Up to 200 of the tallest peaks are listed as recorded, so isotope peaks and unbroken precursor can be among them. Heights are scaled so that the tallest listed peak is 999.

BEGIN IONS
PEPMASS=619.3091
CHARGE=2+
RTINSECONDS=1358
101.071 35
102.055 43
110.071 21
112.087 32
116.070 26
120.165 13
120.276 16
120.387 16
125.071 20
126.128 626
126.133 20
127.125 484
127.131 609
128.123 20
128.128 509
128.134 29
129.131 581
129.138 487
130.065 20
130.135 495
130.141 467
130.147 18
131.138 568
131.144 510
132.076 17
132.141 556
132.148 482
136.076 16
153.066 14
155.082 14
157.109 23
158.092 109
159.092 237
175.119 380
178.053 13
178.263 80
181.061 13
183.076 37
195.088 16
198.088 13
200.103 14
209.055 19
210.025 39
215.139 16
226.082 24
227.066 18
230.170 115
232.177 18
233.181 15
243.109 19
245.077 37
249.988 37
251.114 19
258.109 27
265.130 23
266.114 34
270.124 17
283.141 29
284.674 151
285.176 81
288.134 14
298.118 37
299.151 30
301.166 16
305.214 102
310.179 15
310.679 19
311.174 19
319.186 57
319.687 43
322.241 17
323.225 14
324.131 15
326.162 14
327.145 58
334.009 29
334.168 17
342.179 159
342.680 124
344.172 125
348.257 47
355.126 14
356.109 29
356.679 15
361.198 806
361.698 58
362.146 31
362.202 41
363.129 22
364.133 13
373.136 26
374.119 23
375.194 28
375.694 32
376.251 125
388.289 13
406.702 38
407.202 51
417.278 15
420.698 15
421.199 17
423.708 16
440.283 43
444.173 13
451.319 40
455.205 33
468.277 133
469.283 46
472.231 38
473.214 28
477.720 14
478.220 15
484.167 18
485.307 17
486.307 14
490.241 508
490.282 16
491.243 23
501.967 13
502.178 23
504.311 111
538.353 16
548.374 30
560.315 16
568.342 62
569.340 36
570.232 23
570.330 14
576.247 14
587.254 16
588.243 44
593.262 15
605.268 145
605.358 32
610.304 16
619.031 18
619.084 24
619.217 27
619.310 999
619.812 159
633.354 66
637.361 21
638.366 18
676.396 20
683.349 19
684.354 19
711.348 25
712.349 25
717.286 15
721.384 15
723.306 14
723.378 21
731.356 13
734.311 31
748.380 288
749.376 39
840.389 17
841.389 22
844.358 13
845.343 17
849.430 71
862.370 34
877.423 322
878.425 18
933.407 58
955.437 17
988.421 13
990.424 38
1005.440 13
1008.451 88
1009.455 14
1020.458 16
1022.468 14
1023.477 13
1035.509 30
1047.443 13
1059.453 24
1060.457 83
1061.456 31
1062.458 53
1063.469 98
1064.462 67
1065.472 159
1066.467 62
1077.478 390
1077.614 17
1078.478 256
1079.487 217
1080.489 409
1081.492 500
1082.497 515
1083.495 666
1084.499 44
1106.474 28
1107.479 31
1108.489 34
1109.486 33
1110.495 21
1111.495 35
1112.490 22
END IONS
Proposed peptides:
1) [+304.2071]-AQEDEWR: 0.99
Monoisotopic mass: 1236.6060 Da; Taxon: Mus musculus; Neutral mass: 1236.604 Da
Annotated peaks: imm Q 101.071, imm E 102.055, imm R-NH3 112.087, reporter ion 126.128, reporter ion 126.133, reporter ion 127.125, reporter ion 127.131, reporter ion 128.123, reporter ion 128.128, reporter ion 128.134, reporter ion 129.131, reporter ion 129.138, reporter ion 130.135, reporter ion 130.141, reporter ion 130.147, reporter ion 131.138, reporter ion 131.144, reporter ion 132.141, reporter ion 132.148, y1-H2O 157.109, y1-NH3 158.092, imm W 159.092, y1 175.119, tag ion 305.214, y2-NH3 344.172, a1 348.257, internal QED-H2O 355.126, internal EDE-H2O 356.109, y2 361.198, y2 isotope 362.202, internal QED 373.136, internal EDE 374.119, b1 376.251, y3-H2O 472.231, y3-NH3 473.214, y3 490.241, y3 isotope 491.243, internal QEDE 502.178, b2 504.311, y4-H2O 587.254, y4-NH3 588.243, y4 605.268, a3 605.358, p-H2O²⁺ 610.304, p²⁺ 619.310, p²⁺ isotope 619.812, b3 633.354, y5-NH3 717.286, b4-NH3 731.356, y5 734.311, b4 748.380, y6-H2O 844.358, y6-NH3 845.343, a5 849.430, y6 862.370, b5 877.423, b5 isotope 878.425

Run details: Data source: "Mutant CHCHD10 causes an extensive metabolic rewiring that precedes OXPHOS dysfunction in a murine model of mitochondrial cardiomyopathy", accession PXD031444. The sample comes from Mus musculus. Digestion was done with trypsin. Peptides were fragmented with HCD and the spectra were recorded on Orbitrap Fusion Lumos.